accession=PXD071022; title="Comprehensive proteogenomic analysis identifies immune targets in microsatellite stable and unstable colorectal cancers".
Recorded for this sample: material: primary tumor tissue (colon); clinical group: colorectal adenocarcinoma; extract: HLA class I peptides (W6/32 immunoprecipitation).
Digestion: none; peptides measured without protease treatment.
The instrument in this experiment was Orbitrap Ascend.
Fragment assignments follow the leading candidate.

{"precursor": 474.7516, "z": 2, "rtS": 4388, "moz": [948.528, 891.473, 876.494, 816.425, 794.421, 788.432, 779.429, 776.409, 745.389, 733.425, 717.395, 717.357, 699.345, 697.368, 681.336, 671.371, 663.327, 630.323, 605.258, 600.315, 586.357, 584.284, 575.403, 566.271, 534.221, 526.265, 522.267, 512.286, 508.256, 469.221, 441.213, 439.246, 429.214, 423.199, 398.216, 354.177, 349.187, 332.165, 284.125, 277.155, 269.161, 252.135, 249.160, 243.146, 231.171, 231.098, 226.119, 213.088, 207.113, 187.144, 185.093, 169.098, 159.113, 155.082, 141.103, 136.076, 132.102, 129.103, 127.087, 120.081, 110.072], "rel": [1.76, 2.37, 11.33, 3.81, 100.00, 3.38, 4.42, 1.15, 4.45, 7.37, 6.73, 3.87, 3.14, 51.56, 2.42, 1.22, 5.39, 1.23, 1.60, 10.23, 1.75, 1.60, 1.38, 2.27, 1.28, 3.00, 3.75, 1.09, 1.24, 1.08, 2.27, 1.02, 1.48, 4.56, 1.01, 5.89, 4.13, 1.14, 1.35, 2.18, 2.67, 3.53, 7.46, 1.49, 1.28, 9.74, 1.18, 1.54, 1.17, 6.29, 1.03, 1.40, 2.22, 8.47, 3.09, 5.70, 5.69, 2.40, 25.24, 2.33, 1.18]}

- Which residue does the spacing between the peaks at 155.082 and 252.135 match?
  The residue matching the gap of 97.053 is proline (P), residue mass 97.053.

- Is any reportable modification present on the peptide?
  None to report.

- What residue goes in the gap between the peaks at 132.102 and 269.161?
  The spacing of 137.059 matches histidine (H), whose residue mass is 137.059.

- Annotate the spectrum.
  Imm-H	110.07
Imm-F	120.08
a2	127.09
y1	132.10
b2	155.08
internal PS	185.09
b3	252.14
y2	269.16
b4	349.19
internal PPSF	429.21
internal PSFH	469.22
internal PPPSF	526.27
internal PPSFH	566.27
y5	600.32
internal PPPSFH	663.33
y6	697.37
y7-18	776.41
y7	794.42
y8	891.47

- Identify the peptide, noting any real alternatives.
  GPPPPSFHL
Conf.: high, 99%
Other contenders: none
Probable co-eluting peptide: APDAKSFVL/2 at m/z 474.26, with b2 169.10, y2 231.17, b3 284.13, b7 717.36, y7 779.43, b8 816.43